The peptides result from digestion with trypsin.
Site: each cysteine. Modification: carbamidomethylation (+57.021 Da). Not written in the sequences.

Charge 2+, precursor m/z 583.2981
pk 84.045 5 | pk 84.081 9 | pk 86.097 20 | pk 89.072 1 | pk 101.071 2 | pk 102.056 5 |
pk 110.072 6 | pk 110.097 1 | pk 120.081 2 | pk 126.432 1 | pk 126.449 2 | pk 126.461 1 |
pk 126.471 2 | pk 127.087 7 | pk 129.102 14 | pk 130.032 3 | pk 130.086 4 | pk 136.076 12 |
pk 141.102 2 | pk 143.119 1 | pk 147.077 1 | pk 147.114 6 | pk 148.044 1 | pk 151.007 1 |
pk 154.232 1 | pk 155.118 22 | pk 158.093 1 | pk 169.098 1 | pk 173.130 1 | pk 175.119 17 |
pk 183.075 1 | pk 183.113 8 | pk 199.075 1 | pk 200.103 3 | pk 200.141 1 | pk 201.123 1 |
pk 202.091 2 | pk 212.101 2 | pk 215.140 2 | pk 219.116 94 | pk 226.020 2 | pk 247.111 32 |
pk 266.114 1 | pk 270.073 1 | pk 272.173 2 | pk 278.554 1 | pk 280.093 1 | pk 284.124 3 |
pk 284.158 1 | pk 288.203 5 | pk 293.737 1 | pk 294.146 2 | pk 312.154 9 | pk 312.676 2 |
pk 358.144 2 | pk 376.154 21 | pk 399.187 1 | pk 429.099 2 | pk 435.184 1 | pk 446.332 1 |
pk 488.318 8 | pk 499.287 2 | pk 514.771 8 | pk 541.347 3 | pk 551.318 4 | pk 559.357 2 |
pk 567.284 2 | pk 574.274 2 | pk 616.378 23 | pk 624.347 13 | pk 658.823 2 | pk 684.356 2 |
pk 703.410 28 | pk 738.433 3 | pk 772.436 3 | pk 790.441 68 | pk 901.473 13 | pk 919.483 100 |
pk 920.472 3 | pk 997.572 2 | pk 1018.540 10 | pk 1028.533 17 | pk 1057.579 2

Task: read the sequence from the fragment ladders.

At charge 2+, a precursor m/z of 583.2981 gives a neutral mass of 1164.582 Da.

y series, C-terminal end first, starting from the mass of water plus a proton (19.018):
y1 175.119: +156.101 = R
y2 288.203: +113.084 = L/I
y4 488.318: +200.115 = a gap that fits L/I + S, or T + V (order open)
y5 559.357: +71.039 = A
y6 616.378: +57.021 = G
y7 703.410: +87.032 = S
y8 790.441: +87.031 = S
y9 919.483: +129.042 = E
From the final y ion to the full peptide (MH+): 246.11 = a gap that fits M(+15.99) + V (order open)

Stepping through the b ions from the N-terminus, beginning from a proton (1.007):
b2 247.111: +246.104 = a gap that fits M(+15.99) + V (order open)
b3 376.154: +129.043 = E

From these steps alone: <gap 246.104>ESSGA<gap 200.115>LR. Leu and Ile weigh the same, so both are written L.

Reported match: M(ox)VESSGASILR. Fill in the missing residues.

M(ox)V weighs 246.104, for the gap of 246.104.
SI weighs 200.116, for the gap of 200.115.
The peptide's calculated mass is 1164.581 Da.

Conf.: 99%
Labelled peaks:
| m/z | ion |
|---|---|
| 175.119 | y1 |
| 288.203 | y2 |
| 488.318 | y4 |
| 559.357 | y5 |
| 616.378 | y6 |
| 703.410 | y7 |
| 790.441 | y8 |
| 919.483 | y9 |
| 247.111 | b2 |
| 376.154 | b3 |
| 158.093 | y1-NH3 |
| 541.347 | y5-H2O |
| 772.436 | y8-H2O |
| 901.473 | y9-H2O |
| 183.113 | b2-CH4SO |
| 312.154 | b3-CH4SO |
| 358.144 | b3-H2O |
| 399.187 | b4-CH4SO |
| 219.116 | a2 |
| 173.130 | int(SI-CO) |
| 201.123 | int(SI) |
| 84.045 | Imm-E-H2O |
| 86.097 | Imm-L/I |
| 102.056 | Imm-E |